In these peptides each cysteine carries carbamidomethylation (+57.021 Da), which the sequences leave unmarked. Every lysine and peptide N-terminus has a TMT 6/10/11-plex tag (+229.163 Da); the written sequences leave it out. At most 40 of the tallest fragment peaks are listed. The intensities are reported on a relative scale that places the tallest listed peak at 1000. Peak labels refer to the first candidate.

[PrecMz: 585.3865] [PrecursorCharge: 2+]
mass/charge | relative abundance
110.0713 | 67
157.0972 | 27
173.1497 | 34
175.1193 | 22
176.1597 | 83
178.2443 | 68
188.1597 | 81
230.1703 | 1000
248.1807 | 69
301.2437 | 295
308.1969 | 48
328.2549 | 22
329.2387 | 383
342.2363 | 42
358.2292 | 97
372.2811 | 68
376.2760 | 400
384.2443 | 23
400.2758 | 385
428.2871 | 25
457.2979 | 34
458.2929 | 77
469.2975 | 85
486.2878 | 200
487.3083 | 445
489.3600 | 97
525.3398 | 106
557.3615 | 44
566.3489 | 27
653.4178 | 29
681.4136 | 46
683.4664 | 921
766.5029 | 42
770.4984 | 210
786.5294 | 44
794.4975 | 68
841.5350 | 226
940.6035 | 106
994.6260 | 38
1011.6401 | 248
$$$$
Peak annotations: [(376.2760, "y1+"), (489.3600, "y2+"), (683.4664, "y4+"), (342.2363, "y4++"), (770.4984, "y5+"), (841.5350, "y6+"), (329.2387, "b1+"), (400.2758, "b2+"), (487.3083, "b3+"), (681.4136, "b5+"), (794.4975, "b6+"), (469.2975, "b3-H2O+"), (566.3489, "b4-H2O+"), (301.2437, "a1+"), (372.2811, "a2+"), (653.4178, "a5+"), (766.5029, "a6+"), (308.1969, "PPI internal"), (230.1703, "cleaved tag")]
Suggested sequence: VASPPIK
Estimated confidence: 98%
Molecular formula: C49[13C]8H98N10[15N]2O13
Calculated monoisotopic mass: 1168.7585 Da
Precursor mass error: -0.1 ppm
Matched intensity: 76%
Protein match: Amidophosphoribosyltransferase (PPAT, Q06203)
Location: 417-423
Taxon: Homo sapiens
Measured neutral mass: 1168.758 Da
Stretches of unproven order: none

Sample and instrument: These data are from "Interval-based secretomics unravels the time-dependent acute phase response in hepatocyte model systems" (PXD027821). The analysed material came from Homo sapiens. Secretomes dried, processed by SP3, digested with trypsin/LysC, TMT-labelled, pooled, high-pH reversed-phase fractionated into 8 fractions; nanoLC C18 50 cm, DDA on Q Exactive Plus or Orbitrap Fusion Lumos. The sample: material: secretome (cell culture supernatant). Proteins were digested with trypsin.